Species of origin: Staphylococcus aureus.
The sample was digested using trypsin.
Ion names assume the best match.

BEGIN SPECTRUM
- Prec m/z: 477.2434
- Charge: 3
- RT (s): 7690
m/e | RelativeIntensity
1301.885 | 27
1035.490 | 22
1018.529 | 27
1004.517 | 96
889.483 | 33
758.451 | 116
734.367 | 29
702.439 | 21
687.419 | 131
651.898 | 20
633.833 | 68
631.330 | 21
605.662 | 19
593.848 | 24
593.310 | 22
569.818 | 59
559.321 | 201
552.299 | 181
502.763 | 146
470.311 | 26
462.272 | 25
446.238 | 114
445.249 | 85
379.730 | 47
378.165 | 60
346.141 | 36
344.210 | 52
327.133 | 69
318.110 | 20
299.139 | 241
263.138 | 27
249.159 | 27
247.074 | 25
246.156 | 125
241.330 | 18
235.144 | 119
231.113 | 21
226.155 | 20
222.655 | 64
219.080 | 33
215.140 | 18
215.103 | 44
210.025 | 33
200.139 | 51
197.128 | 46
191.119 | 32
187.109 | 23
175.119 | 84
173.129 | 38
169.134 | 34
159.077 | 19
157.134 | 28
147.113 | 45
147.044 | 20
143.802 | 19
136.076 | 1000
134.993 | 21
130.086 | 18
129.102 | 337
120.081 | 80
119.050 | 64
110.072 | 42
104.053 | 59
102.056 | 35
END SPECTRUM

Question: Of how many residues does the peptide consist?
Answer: Length: 12 residues.

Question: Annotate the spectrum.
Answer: {"102.056": "Imm-E", "104.053": "Imm-M", "136.076": "Imm-Y", "175.119": "y_1+", "187.109": "internal-VD-CO", "200.139": "internal-AK", "215.103": "internal-VD", "219.080": "internal-DM-CO", "235.144": "internal-YV-CO", "246.156": "y_2+", "247.074": "internal-DM", "263.138": "internal-YV", "299.139": "a_2+", "318.110": "internal-DMA", "327.133": "b_2+", "344.210": "y_6++", "346.141": "internal-VDM", "378.165": "internal-YVD", "379.730": "y_7++", "445.249": "y_8++", "446.238": "y_4+", "502.763": "y_9++", "552.299": "y_10++", "559.321": "y_5+", "633.833": "y_11++", "687.419": "y_6+", "758.451": "y_7+", "889.483": "y_8+", "1004.517": "y_9+"}

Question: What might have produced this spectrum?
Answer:
- YYVDMAKLAEAR	0.99